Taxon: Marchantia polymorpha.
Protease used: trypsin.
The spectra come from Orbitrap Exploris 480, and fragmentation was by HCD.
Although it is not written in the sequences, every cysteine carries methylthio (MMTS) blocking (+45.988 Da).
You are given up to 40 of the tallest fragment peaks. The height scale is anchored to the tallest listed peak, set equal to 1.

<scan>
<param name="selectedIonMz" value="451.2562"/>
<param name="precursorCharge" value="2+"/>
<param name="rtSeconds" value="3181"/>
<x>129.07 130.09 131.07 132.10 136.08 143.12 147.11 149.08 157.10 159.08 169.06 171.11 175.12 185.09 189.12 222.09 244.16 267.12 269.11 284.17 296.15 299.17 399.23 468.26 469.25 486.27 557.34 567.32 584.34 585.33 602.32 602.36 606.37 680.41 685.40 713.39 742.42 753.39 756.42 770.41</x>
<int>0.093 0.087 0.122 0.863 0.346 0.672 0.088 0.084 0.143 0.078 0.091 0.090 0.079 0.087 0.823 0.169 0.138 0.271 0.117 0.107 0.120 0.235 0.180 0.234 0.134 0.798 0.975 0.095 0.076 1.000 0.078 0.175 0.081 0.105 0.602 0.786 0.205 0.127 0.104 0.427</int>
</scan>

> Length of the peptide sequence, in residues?
Residues: 8.

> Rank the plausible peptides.
RLESVQGL
ID confidence: almost certain

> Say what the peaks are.
132.10 -> y1; 171.11 -> y2-H2O; 189.12 -> y2; 299.17 -> y3-H2O; 399.23 -> b3; 468.26 -> b4-H2O; 486.27 -> b4; 557.34 -> a5; 567.32 -> b5-H2O; 585.33 -> b5; 685.40 -> a6; 713.39 -> b6; 742.42 -> a7; 753.39 -> b7-NH3; 770.41 -> b7